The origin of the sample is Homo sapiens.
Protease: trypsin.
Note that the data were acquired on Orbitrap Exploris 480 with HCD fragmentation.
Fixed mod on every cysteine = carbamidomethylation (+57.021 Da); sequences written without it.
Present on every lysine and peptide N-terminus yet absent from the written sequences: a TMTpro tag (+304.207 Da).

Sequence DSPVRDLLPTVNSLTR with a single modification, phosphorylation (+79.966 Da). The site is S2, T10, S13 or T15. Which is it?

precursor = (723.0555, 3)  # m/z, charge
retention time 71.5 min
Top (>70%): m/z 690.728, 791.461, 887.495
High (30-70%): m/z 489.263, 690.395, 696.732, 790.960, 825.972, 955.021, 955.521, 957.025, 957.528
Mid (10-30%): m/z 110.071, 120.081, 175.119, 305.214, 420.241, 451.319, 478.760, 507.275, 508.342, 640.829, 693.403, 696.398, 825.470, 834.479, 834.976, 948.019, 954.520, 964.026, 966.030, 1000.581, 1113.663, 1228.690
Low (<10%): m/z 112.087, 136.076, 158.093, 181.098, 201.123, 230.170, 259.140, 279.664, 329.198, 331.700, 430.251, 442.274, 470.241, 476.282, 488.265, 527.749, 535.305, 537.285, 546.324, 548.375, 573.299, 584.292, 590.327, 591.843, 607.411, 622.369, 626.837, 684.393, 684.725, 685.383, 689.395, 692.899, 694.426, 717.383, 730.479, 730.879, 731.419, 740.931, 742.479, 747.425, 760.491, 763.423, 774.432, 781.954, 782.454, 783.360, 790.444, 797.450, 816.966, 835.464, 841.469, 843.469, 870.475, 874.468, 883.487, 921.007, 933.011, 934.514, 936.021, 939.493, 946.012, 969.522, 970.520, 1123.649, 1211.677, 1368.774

The modification is on S2: DS[Phospho]PVRDLLPTVNSLTR. S2, not T10, is consistent with y14++ at 790.960, y8 at 887.495 and y9 at 1000.581. A modification at S2 accounts for y14++ at 790.960, y8 at 887.495 and y9 at 1000.581, whereas one at S13 does not. For y14++ at 790.960, y8 at 887.495 and y9 at 1000.581, S2 gives a match and placement on T15 gives none.

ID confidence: near certain, 99%
Fragment assignments: 175.119: y1, 476.282: y4, 590.327: y5, 689.395: y6, 790.444: y7, 887.495: y8, 1000.581: y9, 1113.663: y10, 1228.690: y11, 692.899: y12++, 790.960: y14++, 420.241: b1, 783.360: b4, 527.749: b6++, 584.292: b7++, 640.829: b8++, 158.093: y1-NH3, 259.140: y2-NH3, 573.299: y5-NH3, 870.475: y8-NH3, 684.393: y12-NH3++, 781.954: y14-H2O++, 782.454: y14-NH3++, 825.470: y15-H3PO4++, 489.263: b2-H3PO4, 685.383: b4-H3PO4, 478.760: b6-H3PO4++, 535.305: b7-H3PO4++, 591.843: b8-H3PO4++, 730.879: b10-H2O++, 797.450: b12-H3PO4++, 690.395: precursor-H3PO4+++, 717.383: precursor-NH3+++, 694.426: internal-PVRDLL, 112.087: immonium R-NH3, 305.214: cleaved tag, 690.728: precursor-H3PO4+++ isotope, 693.403: y12++ isotope, 791.461: y14++ isotope, 825.972: y15-H3PO4++ isotope